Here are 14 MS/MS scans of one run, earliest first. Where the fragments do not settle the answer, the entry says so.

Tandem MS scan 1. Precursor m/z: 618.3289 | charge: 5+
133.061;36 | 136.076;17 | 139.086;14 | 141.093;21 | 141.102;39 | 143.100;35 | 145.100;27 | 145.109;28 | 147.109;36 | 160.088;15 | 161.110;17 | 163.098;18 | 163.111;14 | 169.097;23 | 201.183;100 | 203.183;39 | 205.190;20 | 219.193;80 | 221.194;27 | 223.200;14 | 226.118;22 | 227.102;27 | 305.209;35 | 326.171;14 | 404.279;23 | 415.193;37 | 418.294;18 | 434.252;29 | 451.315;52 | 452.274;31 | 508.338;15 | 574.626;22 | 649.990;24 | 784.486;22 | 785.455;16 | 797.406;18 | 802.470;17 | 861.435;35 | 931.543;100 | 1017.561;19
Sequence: (+304.21)-VYAGAEHPHQAQQPEVLAINTIPAGGN selected as M+1, probability 35%
Assignments:
- 133.061: y1
- 136.076: imm Y
- 404.279: b1
- 415.193: y5
- 574.626: b13+++
- 649.990: b15+++
- 797.406: b12++
- 861.435: b13++

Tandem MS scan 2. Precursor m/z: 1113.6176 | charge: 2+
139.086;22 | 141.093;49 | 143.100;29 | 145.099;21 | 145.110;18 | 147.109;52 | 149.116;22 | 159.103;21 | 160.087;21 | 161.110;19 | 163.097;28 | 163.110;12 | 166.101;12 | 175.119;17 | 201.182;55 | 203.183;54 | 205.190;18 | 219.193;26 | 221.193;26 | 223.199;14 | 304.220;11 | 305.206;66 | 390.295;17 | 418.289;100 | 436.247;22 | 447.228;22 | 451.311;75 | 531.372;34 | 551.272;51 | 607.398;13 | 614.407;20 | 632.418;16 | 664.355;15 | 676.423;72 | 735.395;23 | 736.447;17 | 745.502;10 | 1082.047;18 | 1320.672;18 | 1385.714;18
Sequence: (+304.21)-IITLC(+57.02)PTAEADEGVK(+304.21) selected as M+1, probability 99%
Modifications: an iTRAQ 8-plex tag on the N-terminus, carbamidomethylation on C5 and an iTRAQ 8-plex tag on K15
Order taken from the database: P6-E12, G13-V14
Assignments:
- 305.206: intact tag
- 390.295: a1
- 418.289: b1
- 451.311: y1
- 531.372: b2
- 607.398: y3
- 614.407: b3-H2O
- 632.418: b3
- 745.502: b4
- 1320.672: y10

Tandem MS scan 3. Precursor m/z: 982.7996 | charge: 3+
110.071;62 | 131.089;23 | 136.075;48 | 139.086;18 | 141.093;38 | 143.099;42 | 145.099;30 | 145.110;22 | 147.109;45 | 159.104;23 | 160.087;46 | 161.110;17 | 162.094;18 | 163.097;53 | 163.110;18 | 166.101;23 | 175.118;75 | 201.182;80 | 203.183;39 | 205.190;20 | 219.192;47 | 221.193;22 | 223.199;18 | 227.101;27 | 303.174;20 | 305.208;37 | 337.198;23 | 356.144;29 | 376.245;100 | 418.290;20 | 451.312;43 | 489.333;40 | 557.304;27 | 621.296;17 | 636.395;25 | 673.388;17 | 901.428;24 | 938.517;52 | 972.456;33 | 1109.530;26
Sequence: (+304.21)-AIFTSNPEEYC(+57.02)GVHATQDALM(+15.99)DR selected as M+1, probability 75%
Assignments:
- 110.071: imm H
- 136.075: imm Y
- 175.118: y1
- 305.208: intact tag
- 356.144: internal PEE
- 376.245: b1
- 489.333: b2
- 621.296: y5
- 636.395: b3
- 901.428: y8-CH4SO
- 938.517: b6
- 1109.530: y10-CH4SO

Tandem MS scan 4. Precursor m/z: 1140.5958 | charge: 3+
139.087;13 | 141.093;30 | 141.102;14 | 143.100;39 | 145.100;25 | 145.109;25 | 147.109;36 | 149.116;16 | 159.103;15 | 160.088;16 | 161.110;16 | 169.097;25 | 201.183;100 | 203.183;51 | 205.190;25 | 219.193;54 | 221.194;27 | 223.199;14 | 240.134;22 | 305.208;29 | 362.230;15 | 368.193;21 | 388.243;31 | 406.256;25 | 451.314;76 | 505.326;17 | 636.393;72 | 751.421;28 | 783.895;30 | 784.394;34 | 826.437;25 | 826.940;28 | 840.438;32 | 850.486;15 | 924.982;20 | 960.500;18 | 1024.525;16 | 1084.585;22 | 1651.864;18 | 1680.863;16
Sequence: (+304.21)-TVC(+57.02)EYRPGLEGIPAAQ(+0.98)SSISFVDGQK(+304.21) selected as M+1, probability 70%
Assignments:
- 240.134: internal PAA
- 305.208: intact tag
- 406.256: b1
- 451.314: y1
- 505.326: b2
- 636.393: y3
- 751.421: y4
- 783.895: b11++
- 784.394: b11++ isotope
- 840.438: b12++
- 850.486: y5
- 1024.525: b16++
- 1084.585: y7

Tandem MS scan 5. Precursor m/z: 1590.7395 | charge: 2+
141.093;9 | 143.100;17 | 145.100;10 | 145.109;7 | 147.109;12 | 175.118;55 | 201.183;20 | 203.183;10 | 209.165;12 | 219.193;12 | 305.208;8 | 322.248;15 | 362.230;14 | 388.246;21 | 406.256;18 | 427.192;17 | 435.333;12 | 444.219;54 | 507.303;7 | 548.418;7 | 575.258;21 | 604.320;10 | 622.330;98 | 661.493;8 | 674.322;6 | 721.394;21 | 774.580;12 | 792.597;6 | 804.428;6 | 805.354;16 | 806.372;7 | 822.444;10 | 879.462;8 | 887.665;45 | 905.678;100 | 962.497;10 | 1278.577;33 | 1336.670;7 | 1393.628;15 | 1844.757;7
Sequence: (+304.21)-TTDVTGTIQDYTADDGSTVEMVMPGDR selected as M+1, probability 99%
Modifications: an iTRAQ 8-plex tag on the N-terminus
Order taken from the database: T7-D10, Y11-D14, G16-E20, P24-D26
Assignments:
- 175.118: y1
- 305.208: intact tag
- 406.256: b1
- 427.192: y4-NH3
- 444.219: y4
- 507.303: b2
- 575.258: y5
- 604.320: b3-H2O
- 622.330: b3
- 674.322: y6
- 721.394: b4
- 804.428: b5-H2O
- 805.354: y7
- 822.444: b5
- 879.462: b6
- 962.497: b7-H2O
- 1278.577: y12
- 1336.670: b10
- 1393.628: y13

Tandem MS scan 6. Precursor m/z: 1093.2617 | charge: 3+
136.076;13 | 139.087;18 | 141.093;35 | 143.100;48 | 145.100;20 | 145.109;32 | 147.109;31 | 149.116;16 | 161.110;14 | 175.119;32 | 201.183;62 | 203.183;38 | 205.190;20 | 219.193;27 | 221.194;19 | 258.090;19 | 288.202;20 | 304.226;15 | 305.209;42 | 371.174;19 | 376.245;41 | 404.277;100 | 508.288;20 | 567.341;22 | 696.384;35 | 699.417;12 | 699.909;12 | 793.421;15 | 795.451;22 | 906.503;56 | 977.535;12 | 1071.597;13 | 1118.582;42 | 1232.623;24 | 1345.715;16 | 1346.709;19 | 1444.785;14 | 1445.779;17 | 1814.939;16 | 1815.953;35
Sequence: (+304.21)-VYEVM(+15.99)SK(+304.21)PC(+57.02)IVINPDLGVEYVAR selected as M+2, probability 99%
Modifications: an iTRAQ 8-plex tag on the N-terminus, oxidation on M5, an iTRAQ 8-plex tag on K7 and carbamidomethylation on C9
Order taken from the database: M5-K7, P8-I10, P14-D15, G17-E19, Y20-A22
Assignments:
- 136.076: imm Y
- 175.119: y1
- 258.090: internal PC(+57.02)
- 371.174: internal PC(+57.02)I
- 404.277: b1
- 508.288: y4
- 567.341: b2
- 696.384: b3
- 793.421: y7
- 795.451: b4
- 906.503: y8
- 1118.582: y10
- 1232.623: y11
- 1345.715: y12
- 1346.709: y21-NH3++
- 1444.785: y13
- 1445.779: y13 isotope
- 1814.939: y16
- 1815.953: y16 isotope

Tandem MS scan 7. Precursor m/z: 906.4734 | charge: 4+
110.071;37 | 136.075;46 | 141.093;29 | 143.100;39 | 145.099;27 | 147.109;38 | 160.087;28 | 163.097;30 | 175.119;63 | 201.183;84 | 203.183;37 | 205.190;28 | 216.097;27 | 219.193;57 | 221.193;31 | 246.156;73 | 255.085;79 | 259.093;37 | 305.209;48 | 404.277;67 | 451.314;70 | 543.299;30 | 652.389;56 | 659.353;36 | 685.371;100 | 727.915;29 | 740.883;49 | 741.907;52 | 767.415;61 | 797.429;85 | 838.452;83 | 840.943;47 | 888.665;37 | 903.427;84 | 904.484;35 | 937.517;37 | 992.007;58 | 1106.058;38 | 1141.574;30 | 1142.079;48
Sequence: (+304.21)-VVSQADARGEYLSSSQLDALSAMVADSNK(+304.21) selected as M+2, probability 90%
Modifications: an iTRAQ 8-plex tag on the N-terminus and an iTRAQ 8-plex tag on K29
Order taken from the database: V2-E10, S14-Q16, L17-D18, L20-M23, S27-N28
Assignments:
- 136.075: imm Y
- 305.209: intact tag
- 404.277: b1
- 451.314: y1
- 652.389: y3
- 659.353: b10++
- 740.883: b11++
- 767.415: y4
- 797.429: b12++
- 838.452: y5
- 840.943: b13++
- 937.517: y6
- 992.007: b16++
- 1106.058: b18++
- 1141.574: b19++
- 1142.079: b19++ isotope

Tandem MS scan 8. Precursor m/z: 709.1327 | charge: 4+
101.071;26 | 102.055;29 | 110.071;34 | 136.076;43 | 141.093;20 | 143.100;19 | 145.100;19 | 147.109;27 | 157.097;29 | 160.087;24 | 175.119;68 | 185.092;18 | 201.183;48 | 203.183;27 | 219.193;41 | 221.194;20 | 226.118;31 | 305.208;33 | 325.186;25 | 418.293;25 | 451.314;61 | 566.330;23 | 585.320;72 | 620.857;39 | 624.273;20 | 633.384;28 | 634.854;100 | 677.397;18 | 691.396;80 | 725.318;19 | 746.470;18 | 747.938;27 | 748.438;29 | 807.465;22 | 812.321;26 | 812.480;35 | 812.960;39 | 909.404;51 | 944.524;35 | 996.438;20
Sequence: (+304.21)-NFIQHPQVIIEVLSPSTGNYDR selected as M+2, probability 99%
Modifications: an iTRAQ 8-plex tag on the N-terminus
Order taken from the database: N1-F2, I3-Q4, P6-Q7, E11-L13, P15-S16, G18-D21
Assignments:
- 101.071: imm Q
- 102.055: imm E
- 110.071: imm H
- 136.076: imm Y
- 157.097: internal SP-CO
- 175.119: y1
- 185.092: internal SP
- 226.118: internal PQ
- 325.186: internal PQV
- 566.330: b2
- 585.320: b7++
- 624.273: y5
- 634.854: b8++
- 691.396: b9++
- 725.318: y6
- 747.938: b10++
- 748.438: b10++ isotope
- 807.465: b4
- 909.404: y8
- 944.524: b5
- 996.438: y9

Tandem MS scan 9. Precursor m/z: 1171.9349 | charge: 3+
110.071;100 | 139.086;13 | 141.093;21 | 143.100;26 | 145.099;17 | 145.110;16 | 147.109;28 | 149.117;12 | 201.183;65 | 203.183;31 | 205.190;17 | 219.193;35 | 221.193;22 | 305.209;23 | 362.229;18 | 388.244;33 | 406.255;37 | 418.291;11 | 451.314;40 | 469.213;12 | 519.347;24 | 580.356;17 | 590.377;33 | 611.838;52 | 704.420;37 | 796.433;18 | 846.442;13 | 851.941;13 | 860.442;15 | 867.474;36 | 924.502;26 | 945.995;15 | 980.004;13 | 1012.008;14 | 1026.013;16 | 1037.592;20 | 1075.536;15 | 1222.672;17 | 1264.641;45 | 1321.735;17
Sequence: (+304.21)-TLANYGINAVC(+57.02)THLGC(+57.02)VVPWN(+0.98)ASEEK(+304.21) selected as M+1, probability 75%
Assignments:
- 110.071: imm H
- 305.209: intact tag
- 406.255: b1
- 451.314: y1
- 519.347: b2
- 580.356: y2
- 590.377: b3
- 704.420: b4
- 796.433: y4
- 851.941: b13-NH3++
- 860.442: b13++
- 867.474: b5
- 924.502: b6
- 1037.592: b7
- 1222.672: b9
- 1321.735: b10

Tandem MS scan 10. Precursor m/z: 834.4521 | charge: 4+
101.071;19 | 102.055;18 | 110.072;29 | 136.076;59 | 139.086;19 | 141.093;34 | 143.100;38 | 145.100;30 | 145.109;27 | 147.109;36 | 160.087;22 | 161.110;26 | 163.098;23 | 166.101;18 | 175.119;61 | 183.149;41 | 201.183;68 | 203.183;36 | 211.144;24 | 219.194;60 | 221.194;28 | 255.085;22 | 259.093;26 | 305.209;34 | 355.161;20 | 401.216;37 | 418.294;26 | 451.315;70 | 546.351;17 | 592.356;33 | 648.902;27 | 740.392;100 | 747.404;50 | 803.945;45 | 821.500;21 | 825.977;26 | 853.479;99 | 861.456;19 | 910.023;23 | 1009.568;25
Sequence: (+304.21)-YYVTK(+304.21)DDLVIM(+15.99)ASEAGVLPIEPER selected as M+2, probability 90%
Modifications: an iTRAQ 8-plex tag on the N-terminus, an iTRAQ 8-plex tag on K5 and oxidation on M11
Order taken from the database: Y1-D7, V9-I10, M11-A15, G16-V17, P19-E21, P22-E23
Assignments:
- 102.055: imm E
- 136.076: imm Y
- 175.119: y1
- 401.216: y3
- 740.392: y6
- 747.404: b7++
- 803.945: b8++
- 853.479: y7
- 910.023: b10++
- 1009.568: y9

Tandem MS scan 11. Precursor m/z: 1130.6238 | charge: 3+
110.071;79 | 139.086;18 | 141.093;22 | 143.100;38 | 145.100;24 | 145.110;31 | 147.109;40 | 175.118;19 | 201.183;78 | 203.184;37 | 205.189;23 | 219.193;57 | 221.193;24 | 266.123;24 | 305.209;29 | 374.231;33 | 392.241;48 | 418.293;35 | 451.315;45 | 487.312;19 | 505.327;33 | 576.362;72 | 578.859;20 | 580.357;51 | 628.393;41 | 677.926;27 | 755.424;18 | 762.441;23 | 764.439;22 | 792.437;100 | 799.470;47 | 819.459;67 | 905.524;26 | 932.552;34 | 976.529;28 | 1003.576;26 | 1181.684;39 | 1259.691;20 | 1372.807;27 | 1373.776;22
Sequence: (+304.21)-SIAWGIAQQLHQAGANIGVTYLPDEK(+304.21) selected as M+1, probability 70%; alternatively (+304.21)-SIAWGIAQQLHQAGAN(+0.98)IGVTYLPDEK(+304.21), probability 25%
The extra dalton could be deamidation or an isotope peak.
Assignments (best match):
- 110.071: imm H
- 266.123: internal HQ
- 305.209: intact tag
- 392.241: b1
- 451.315: y1
- 487.312: b2-H2O
- 505.327: b2
- 576.362: b3
- 580.357: y2
- 755.424: b11++
- 762.441: b4
- 792.437: y4
- 819.459: b5
- 905.524: y5
- 932.552: b6
- 1003.576: b7
- 1259.691: b9

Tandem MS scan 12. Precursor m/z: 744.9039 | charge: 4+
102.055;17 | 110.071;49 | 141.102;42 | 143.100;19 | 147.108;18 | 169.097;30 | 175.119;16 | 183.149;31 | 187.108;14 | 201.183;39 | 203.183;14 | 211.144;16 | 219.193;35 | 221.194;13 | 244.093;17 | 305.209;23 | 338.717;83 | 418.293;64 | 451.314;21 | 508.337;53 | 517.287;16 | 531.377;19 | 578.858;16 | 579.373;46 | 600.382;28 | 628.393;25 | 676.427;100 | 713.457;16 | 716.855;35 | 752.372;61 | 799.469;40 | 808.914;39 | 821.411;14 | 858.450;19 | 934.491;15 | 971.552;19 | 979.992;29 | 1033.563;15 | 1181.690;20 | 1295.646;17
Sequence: (+304.21)-IGADC(+57.02)IVMMHALVQDVEIPAGK(+304.21) selected as M+1, probability 99%
Modifications: an iTRAQ 8-plex tag on the N-terminus, carbamidomethylation on C5 and an iTRAQ 8-plex tag on K22
Order taken from the database: G2-C5, Q14-D15, V16-I18
Assignments:
- 102.055: imm E
- 110.071: imm H
- 141.102: internal PA-CO
- 169.097: internal PA
- 183.149: internal IP-CO
- 211.144: internal IP
- 244.093: internal QD
- 305.209: intact tag
- 338.717: y4++
- 418.293: b1
- 451.314: y1
- 508.337: y2
- 579.373: y3
- 676.427: y4
- 716.855: b10++
- 752.372: b11++
- 808.914: b12++
- 821.411: b5
- 858.450: b13++
- 934.491: b6
- 979.992: b15++
- 1033.563: b7
- 1295.646: b9

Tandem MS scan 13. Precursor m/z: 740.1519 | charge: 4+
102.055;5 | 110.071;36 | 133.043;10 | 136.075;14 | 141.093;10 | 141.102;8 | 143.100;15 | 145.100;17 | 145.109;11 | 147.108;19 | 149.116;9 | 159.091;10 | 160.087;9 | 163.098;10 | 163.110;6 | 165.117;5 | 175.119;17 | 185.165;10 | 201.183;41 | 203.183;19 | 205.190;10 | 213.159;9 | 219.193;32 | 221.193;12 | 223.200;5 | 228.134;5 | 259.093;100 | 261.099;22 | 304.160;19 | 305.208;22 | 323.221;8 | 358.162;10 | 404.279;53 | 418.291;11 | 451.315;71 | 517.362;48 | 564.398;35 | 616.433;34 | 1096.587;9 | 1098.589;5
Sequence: (+304.21)-VIVLNDDFNTFDHVANC(+57.02)LIK(+304.21) selected as M+2, probability 65%; alternatively (+304.21)-VIVLN(+0.98)DDFNTFDHVANC(+57.02)LIK(+304.21) selected as M+1, probability 5%; alternatively (+304.21)-VIVLNDDFN(+0.98)TFDHVANC(+57.02)LIK(+304.21) selected as M+1, probability 5%
The extra dalton could be deamidation or an isotope peak.
Assignments (best match):
- 110.071: imm H
- 133.043: imm C(cam)
- 305.208: intact tag
- 404.279: b1
- 451.315: y1
- 517.362: b2
- 564.398: y2
- 616.433: b3

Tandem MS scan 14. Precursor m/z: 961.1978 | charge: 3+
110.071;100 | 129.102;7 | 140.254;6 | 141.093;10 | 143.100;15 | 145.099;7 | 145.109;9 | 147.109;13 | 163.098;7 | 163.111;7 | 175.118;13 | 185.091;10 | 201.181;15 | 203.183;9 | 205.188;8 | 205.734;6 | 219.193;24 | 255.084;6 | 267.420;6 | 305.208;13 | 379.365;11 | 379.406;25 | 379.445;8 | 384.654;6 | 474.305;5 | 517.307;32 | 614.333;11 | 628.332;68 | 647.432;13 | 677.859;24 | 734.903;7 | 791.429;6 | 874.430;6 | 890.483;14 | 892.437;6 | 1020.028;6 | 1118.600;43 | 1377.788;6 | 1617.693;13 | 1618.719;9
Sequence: (+304.21)-NQTLEVEHVIIALLEQN(+0.98)NGLATR selected as M+1, probability 20%; alternatively (+304.21)-NQTLEVEHVIIALLEQ(+0.98)NNGLATR selected as M+1, probability 10%
Assignments (best match):
- 110.071: imm H
- 175.118: y1
- 517.307: y5
- 614.333: y6-NH3
- 628.332: b8++
- 677.859: b9++
- 874.430: y8
- 890.483: b5
- 1118.600: b7

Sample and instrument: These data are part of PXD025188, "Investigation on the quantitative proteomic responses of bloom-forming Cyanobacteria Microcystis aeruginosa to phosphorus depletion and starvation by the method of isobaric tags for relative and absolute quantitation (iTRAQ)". Biological source: Microcystis aeruginosa. Cells ground in liquid nitrogen, TCA/acetone precipitation, SDT lysis, FASP trypsin digestion, 8-plex iTRAQ labelling, pooled, SCX fractionation into 15 fractions, C18 nanoLC-MS/MS (60 min) on Q Exactive, positive mode, top-10 HCD. Recorded for this sample: strain: FACHB-905; material: cells; medium: BG-11 with varied phosphorus; time: 7 days; mixed conditions: phosphorus 5.4 mg/L (2 replicates), 0.054 mg/L (3 replicates), 0 mg/L (3 replicates); fraction: SCX fraction 9. Protease: trypsin. Tandem mass spectra were obtained on Q Exactive HF by means of HCD fragmentation.